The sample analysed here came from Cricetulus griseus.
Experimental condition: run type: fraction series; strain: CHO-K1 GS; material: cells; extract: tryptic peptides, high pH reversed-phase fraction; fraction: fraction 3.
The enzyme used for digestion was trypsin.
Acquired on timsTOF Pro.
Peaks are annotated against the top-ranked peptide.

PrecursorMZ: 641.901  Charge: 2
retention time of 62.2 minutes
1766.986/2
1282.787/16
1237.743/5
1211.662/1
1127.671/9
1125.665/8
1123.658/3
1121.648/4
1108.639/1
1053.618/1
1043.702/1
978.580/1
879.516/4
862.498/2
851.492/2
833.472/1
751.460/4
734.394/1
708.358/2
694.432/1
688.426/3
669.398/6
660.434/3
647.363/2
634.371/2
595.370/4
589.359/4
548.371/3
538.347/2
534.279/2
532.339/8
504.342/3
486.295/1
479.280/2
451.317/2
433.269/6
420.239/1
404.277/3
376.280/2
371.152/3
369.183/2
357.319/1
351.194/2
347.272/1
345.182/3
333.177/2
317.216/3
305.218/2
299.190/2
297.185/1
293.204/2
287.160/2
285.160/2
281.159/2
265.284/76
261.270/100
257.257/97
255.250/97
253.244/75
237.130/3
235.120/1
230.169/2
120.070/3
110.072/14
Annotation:
prec: 1282.79
b2: 532.34
y6: 879.52
y3: 595.37
b3: 589.36
y5: 751.46
b4: 688.43
b1: 404.28
a2: 504.34
a4: 660.43
y2: 538.35
y1: 451.32
y6-NH3: 862.50
y4: 694.43
Candidate: [+304.2071]-VQGVGSK[+304.2071]
Confidence in the match: 0.90
Mods: a TMTpro tag on the N-terminus and a TMTpro tag on K7; Theoretical neutral mass: 1281.7902 Da; Explained intensity: 9%; Backbone bonds with an ion: 6 of 6; Order taken from the database: none